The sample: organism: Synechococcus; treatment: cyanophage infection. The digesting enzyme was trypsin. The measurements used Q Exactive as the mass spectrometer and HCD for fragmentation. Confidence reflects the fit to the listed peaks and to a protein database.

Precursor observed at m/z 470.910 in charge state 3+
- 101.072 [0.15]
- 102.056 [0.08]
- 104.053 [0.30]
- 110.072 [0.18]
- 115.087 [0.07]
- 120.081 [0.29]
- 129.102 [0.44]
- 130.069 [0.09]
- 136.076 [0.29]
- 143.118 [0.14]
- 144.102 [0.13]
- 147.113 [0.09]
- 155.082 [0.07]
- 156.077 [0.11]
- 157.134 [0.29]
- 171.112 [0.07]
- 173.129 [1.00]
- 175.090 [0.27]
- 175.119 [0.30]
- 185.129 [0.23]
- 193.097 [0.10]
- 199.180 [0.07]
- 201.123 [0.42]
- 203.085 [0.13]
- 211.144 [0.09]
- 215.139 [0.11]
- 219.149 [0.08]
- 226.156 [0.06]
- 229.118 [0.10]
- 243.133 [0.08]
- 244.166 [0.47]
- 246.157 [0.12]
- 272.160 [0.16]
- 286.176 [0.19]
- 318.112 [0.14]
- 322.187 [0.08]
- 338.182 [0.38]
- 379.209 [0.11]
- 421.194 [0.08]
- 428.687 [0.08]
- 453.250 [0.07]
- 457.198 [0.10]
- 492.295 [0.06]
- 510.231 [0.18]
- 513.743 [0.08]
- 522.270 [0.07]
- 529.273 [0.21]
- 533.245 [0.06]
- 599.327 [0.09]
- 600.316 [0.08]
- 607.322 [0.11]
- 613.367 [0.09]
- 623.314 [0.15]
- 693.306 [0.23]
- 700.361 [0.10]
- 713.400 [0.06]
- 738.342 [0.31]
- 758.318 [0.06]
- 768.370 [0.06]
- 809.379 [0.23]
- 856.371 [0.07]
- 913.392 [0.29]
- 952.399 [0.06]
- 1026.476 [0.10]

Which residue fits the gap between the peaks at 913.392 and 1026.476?
Taking the difference yields 113.084, in agreement with leucine or isoleucine (L/I), residue mass 113.084.

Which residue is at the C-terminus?
H, histidine.

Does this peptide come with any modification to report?
Negative.

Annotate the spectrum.
156.08 → y1
421.19 → y4
693.31 → y7
856.37 → y8
428.69 → y8^2
913.39 → y9
457.20 → y9^2
1026.48 → y10
513.74 → y10^2
201.12 → b2
272.16 → b3
173.13 → a2
244.17 → a3
101.07 → immonium Q
110.07 → immonium H
136.08 → immonium Y

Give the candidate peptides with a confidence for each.
TVAIIGYGSQGHAH [very high]

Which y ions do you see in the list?
y1, y4, y7, y8, y9 and y10.

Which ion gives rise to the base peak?
Ion a2 is the peak at m/z 173.129: the first 2 residues (TV), charge 1+, minus CO.

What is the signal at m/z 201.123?
The peak at m/z 201.123 is assigned to b2, which represents the first 2 residues (TV), charge 1+.

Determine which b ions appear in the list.
b2 and b3.